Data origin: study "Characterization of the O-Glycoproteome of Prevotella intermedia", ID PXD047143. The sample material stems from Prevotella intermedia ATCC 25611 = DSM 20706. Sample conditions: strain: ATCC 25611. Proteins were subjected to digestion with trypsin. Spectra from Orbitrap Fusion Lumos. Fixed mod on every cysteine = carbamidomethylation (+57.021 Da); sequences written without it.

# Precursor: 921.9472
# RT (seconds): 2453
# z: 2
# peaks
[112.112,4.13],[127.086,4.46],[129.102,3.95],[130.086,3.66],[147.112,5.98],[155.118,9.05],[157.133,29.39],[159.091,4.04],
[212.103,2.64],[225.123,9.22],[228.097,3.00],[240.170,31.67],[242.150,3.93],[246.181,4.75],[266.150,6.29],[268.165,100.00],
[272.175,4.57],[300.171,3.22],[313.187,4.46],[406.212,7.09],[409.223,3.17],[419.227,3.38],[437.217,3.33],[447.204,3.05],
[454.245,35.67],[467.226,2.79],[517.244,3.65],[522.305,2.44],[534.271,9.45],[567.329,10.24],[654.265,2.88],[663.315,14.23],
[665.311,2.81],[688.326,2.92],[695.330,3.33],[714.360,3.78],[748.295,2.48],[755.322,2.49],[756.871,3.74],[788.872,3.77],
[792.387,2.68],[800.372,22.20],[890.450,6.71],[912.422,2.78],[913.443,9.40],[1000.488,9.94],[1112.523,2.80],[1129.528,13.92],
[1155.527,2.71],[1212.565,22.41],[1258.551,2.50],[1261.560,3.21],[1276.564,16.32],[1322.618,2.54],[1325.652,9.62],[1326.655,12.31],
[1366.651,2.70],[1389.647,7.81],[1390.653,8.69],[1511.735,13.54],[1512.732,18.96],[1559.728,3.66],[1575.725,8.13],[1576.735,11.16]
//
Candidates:
1. [Delta:H(2)C(2)]-LQWIM[Oxidation]ESIHEQCVK (highly likely)
PTMs: an acetaldehyde adduct on the N-terminus and oxidation on M5
Calculated mass: 1841.8804 Da
Precursor mass error: -0.3 ppm
Share of listed intensity explained: 76%
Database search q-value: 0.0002
Assignments:
a1	112.11
y1-H2O	129.10
y1-NH3	130.09
y1	147.11
W immonium	159.09
a2	240.17
y2	246.18
b2	268.17
int(WI-CO)	272.18
int(WI)	300.17
y3	406.21
b3-NH3	437.22
int(WIM[Oxidation])	447.20
b3	454.25
int(ESIH)	467.23
y4-NH3	517.24
y4	534.27
b4	567.33
y5	663.32
y11^2	695.33
b5	714.36
y6	800.37
b7-H2O	912.42
y8	1000.49
y9	1129.53
y10-CH4SO	1212.57
y10-H2O	1258.55
y10	1276.56
y11-CH4SO	1325.65
y11-CH4SO M+1	1326.66
y11	1389.65
y11 M+1	1390.65
y12-CH4SO	1511.74
y12-CH4SO M+1	1512.73
y12	1575.73
y12 M+1	1576.74